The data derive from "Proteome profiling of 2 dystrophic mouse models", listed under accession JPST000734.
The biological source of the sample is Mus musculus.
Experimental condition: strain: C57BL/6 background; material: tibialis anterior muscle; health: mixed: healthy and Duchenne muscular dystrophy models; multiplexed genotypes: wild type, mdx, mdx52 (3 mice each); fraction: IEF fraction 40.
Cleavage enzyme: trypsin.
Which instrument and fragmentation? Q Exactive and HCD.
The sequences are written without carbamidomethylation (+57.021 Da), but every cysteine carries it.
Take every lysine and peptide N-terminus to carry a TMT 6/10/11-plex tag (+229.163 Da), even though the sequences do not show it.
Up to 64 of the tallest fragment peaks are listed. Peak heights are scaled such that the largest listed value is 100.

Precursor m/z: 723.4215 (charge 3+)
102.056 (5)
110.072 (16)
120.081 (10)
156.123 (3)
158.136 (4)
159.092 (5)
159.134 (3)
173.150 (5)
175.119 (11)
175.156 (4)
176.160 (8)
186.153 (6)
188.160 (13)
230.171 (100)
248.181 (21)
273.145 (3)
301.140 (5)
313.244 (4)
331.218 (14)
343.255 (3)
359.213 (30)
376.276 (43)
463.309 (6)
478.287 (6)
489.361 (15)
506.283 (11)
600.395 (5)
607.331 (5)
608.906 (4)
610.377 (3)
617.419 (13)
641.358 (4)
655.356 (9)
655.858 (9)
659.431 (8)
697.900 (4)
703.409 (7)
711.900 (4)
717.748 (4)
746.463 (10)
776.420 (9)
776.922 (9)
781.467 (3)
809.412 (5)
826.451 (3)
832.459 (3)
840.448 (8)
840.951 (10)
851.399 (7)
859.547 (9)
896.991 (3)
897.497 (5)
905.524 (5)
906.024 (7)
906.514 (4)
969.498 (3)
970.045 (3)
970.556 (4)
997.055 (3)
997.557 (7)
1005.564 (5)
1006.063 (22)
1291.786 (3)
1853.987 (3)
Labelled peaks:
m/z 376.276: y1
m/z 489.361: y2
m/z 617.419: y3
m/z 746.463: y4
m/z 859.547: y5
m/z 608.906: y6^2
m/z 659.431: y7^2
m/z 781.467: y9^2
m/z 905.524: y11^2
m/z 359.213: b1
m/z 506.283: b2
m/z 607.331: b3
m/z 851.399: b5
m/z 655.356: b7^2
m/z 711.900: b8^2
m/z 776.420: b9^2
m/z 840.448: b10^2
m/z 896.991: b11^2
m/z 600.395: y3-NH3
m/z 331.218: a1
m/z 478.287: a2
m/z 717.748: precursor-NH3^3
m/z 102.056: Imm-E
m/z 120.081: Imm-F
m/z 230.171: whole tag
m/z 655.858: b7^2 isotope
m/z 776.922: b9^2 isotope
m/z 840.951: b10^2 isotope
m/z 897.497: b11^2 isotope
m/z 906.024: y11^2 isotope
Candidate peptides: {"EFTDETKLEQLK": "99%"}
Elemental formula: C89[13C]12H165N18[15N]3O30
Monoisotopic mass: 2167.2345 Da
Error: +3.8 ppm
Bonds covered: 10 of 11
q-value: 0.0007
Protein: FHF complex subunit HOOK-interacting protein 1A (Fhip1a, Q505K2)
Position in protein: 109-120
Species: Mus musculus
Precursor neutral mass: 2167.243 Da